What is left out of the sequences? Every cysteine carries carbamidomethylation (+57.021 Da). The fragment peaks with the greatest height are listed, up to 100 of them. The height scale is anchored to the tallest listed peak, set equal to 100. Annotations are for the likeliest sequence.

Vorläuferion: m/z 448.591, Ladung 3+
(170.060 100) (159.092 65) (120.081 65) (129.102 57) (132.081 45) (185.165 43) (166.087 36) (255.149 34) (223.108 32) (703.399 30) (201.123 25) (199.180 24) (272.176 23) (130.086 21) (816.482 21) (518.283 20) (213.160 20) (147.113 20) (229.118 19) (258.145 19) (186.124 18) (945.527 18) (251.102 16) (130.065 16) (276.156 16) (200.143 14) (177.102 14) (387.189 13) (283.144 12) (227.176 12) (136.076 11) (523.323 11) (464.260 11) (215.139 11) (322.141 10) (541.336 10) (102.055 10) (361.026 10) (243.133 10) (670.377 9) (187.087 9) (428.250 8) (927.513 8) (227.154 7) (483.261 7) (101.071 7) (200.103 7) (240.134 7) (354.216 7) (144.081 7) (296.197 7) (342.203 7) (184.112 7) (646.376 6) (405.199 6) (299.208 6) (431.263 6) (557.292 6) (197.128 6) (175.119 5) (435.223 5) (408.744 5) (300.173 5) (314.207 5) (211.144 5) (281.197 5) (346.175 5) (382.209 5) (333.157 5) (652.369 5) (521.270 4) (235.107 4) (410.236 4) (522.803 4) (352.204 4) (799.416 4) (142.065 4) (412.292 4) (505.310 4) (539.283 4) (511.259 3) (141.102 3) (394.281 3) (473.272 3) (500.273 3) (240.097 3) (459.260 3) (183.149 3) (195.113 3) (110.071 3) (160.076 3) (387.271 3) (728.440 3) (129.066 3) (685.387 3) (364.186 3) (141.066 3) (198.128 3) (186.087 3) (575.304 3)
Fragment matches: 147.113 = y1; 276.156 = y2; 405.199 = y3; 518.283 = y4; 646.376 = y5; 703.399 = y6; 352.204 = y6++; 816.482 = y7; 408.744 = y7++; 945.527 = y8; 522.803 = y9++; 300.173 = b2; 129.102 = y1-H2O; 130.086 = y1-NH3; 258.145 = y2-H2O; 387.189 = y3-H2O; 500.273 = y4-H2O; 685.387 = y6-H2O; 927.513 = y8-H2O; 464.260 = y8-H2O++; 272.176 = a2; 299.208 = int LGK; 342.203 = int LVE; 412.292 = int LGKL; 428.250 = int ELGK; 102.055 = immonium E; 159.092 = immonium W
First choice: WLVELGKLEEK
Assignment confidence: 0.99
Calculated mass: 1342.7497 Da
Intensity explained: 33%
Cleavages seen: 9 of 10
Observed mass: 1342.751 Da

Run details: Species: Homo sapiens. Experimental condition: material: ejaculated spermatozoa. The protease used was trypsin. MS/MS fragmentation: HCD.